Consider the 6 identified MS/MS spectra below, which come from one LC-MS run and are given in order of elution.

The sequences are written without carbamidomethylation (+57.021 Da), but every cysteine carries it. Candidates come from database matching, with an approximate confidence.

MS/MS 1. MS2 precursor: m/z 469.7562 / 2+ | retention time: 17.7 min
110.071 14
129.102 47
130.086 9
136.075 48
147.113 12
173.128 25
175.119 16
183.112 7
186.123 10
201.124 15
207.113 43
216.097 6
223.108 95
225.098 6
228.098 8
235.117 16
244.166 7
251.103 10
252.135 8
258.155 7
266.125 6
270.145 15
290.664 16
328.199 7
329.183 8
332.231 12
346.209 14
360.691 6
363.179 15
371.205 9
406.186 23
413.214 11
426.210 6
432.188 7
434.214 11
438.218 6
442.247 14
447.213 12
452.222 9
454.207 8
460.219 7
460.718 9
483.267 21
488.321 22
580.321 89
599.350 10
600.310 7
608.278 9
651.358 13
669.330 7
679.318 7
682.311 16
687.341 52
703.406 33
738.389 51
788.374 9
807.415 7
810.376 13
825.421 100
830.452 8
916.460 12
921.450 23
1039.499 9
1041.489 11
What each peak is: 147.11 is y1, 346.21 is y3, 483.27 is y4, 580.32 is y5, 290.66 is y5^2, 651.36 is y6, 738.39 is y7, 825.42 is y8, 413.21 is y8^2, 201.12 is b2, 129.10 is y1-18, 130.09 is y1-17, 328.20 is y3-18, 329.18 is y3-17, 360.69 is y7-18^2, 807.42 is y8-18, 183.11 is b2-18, 270.15 is b3-18, 173.13 is a2, 363.18 is internal PHQ, 434.21 is internal APHQ, 110.07 is imm H
Possible peptides: {"ISSAPHQAK": "high, 99%"}
Molecular formula: C40H67N13O13
Precursor mass error: -0.3 ppm
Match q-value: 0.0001

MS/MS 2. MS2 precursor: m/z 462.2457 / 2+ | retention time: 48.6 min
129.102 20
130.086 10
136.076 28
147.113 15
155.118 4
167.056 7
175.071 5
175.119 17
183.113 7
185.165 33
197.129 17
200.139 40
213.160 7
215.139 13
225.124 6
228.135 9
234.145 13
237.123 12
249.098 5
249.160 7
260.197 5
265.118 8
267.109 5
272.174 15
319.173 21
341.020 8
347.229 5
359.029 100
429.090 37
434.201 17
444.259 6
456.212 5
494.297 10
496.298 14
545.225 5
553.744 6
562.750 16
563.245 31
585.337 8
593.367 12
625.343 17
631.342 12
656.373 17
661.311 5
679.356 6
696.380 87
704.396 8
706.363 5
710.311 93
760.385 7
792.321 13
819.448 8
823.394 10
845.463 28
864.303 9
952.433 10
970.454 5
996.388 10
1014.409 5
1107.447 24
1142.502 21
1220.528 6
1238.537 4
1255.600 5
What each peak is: 147.11 is y1, 234.15 is y2, 347.23 is y3, 494.30 is y4, 593.37 is y5, 129.10 is y1-18, 130.09 is y1-17, 704.40 is y6-17, 175.07 is a2
Possible peptides: {"DSQVFISK": "fairly high, 90%"}
Molecular formula: C41H66N10O14
Precursor mass error: +0.9 ppm
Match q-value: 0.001

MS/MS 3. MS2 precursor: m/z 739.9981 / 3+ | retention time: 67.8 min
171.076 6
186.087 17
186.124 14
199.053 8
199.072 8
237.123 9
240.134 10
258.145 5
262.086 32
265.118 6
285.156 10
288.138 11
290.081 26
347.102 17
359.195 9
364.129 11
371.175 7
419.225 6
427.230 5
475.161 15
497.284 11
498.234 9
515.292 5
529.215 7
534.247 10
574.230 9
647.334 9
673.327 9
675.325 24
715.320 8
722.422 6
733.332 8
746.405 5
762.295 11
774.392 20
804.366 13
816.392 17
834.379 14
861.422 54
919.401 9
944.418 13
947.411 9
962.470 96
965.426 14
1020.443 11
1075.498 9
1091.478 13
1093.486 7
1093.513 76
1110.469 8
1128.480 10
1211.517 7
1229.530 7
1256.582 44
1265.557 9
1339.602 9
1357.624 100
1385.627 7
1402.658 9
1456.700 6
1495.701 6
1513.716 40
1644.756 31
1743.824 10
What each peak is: 359.20 is y3, 515.29 is y4, 675.33 is y5, 774.39 is y6, 861.42 is y7, 962.47 is y8, 1093.51 is y9, 1256.58 is y10, 1357.62 is y11, 1456.70 is y12, 1513.72 is y13, 1644.76 is y14, 1743.82 is y15, 290.08 is b2, 347.10 is b3, 475.16 is b4, 574.23 is b5, 762.30 is b7, 497.28 is y4-18, 1075.50 is y9-18, 1495.70 is y13-18, 262.09 is a2, 186.09 is internal GQ, 237.12 is internal TY-28, 240.13 is internal GVT-18, 258.15 is internal GVT, 265.12 is internal TY, 285.16 is internal GQV, 288.14 is internal VMG
Possible peptides: {"CEGQVMGVTYMTSVCRPDK": "high, 99%"}
Molecular formula: C90H148N26O31S4
Precursor mass error: +1.7 ppm
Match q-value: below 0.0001

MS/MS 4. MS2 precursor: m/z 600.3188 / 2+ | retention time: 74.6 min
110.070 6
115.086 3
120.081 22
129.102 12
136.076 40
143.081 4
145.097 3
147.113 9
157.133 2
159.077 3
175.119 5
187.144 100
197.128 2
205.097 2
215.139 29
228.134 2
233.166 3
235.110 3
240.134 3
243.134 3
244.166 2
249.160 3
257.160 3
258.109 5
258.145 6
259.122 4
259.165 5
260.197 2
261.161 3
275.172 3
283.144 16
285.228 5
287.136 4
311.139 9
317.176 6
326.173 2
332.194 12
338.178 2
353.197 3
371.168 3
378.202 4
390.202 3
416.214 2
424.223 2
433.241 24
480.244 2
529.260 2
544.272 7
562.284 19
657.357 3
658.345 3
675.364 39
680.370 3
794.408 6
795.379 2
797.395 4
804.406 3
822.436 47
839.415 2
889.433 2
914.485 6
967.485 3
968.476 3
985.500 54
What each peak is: 147.11 is y1, 275.17 is y2, 332.19 is y3, 433.24 is y4, 562.28 is y5, 675.36 is y6, 822.44 is y7, 985.50 is y8, 215.14 is b2, 378.20 is b3, 129.10 is y1-18, 257.16 is y2-18, 258.15 is y2-17, 416.21 is y4-17, 544.27 is y5-18, 657.36 is y6-18, 658.35 is y6-17, 967.49 is y8-18, 968.48 is y8-17, 197.13 is b2-18, 187.14 is a2, 159.08 is internal TG, 233.17 is internal FL-28, 243.13 is internal LE, 261.16 is internal FL, 283.14 is internal YF-28, 287.14 is internal TGQ, 311.14 is internal YF, 390.20 is internal FLE, 424.22 is internal IYF, 120.08 is imm F, 136.08 is imm Y
Possible peptides: {"TIYFLETGQK": "high, 99%"}
Molecular formula: C56H86N12O17
Precursor mass error: -0.3 ppm
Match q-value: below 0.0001

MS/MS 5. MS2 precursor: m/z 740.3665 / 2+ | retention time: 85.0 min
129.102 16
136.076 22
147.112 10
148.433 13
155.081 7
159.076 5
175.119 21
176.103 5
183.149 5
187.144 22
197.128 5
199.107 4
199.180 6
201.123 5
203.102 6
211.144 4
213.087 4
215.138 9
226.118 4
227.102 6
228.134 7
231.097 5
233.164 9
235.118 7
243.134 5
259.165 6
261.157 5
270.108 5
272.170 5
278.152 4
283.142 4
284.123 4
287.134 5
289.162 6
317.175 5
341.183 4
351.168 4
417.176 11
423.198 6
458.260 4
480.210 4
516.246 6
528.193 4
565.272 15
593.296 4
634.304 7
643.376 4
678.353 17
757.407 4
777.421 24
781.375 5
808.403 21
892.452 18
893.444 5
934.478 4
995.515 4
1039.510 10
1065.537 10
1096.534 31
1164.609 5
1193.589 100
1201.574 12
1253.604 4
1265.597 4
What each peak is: 147.11 is y1, 351.17 is y3, 480.21 is y4, 593.30 is y5, 934.48 is y8, 1265.60 is y11, 215.14 is b2, 129.10 is y1-18, 757.41 is y7-64, 197.13 is b2-18, 187.14 is a2
Possible peptides: {"TLSDELEVIEGM[+15.9949]K": "fairly high, 90%"}
Molecular formula: C62H106N14O25S
Precursor mass error: +0.7 ppm
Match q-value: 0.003

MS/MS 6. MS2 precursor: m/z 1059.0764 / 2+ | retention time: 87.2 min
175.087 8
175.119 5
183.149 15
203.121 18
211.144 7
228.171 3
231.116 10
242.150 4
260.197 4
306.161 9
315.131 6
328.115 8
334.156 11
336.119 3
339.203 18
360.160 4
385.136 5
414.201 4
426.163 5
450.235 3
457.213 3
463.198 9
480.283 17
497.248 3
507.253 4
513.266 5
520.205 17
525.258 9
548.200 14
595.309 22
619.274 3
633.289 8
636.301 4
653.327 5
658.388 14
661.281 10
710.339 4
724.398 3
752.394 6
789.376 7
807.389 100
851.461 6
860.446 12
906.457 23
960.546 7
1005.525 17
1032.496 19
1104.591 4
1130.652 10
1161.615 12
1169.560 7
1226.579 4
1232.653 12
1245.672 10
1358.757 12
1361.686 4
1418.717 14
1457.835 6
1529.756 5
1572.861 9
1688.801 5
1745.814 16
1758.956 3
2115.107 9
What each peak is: 175.12 is y1, 960.55 is y9, 1130.65 is y11, 1245.67 is y12, 1358.76 is y13, 1457.84 is y14, 1572.86 is y15, 1758.96 is y17
Possible peptides: {"KTESVDVLDAVGSNIIVTTR": "fairly high, 90%"}
Molecular formula: C90H157N25O33
Precursor mass error: +0.3 ppm
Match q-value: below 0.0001

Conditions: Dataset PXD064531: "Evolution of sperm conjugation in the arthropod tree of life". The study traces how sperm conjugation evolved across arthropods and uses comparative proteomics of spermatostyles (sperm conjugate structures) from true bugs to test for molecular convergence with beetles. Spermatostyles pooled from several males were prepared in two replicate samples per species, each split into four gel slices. Spermatostyles microdissected from seminal vesicles, sperm removed, solubilised in Laemmli buffer, separated by SDS-PAGE into 4 slices, in-gel trypsin digestion; nanoLC C18 90 min gradient on Orbitrap Fusion Lumos, data-dependent top-20 CID MS/MS. Digestion: trypsin. Measured on Orbitrap Fusion Lumos.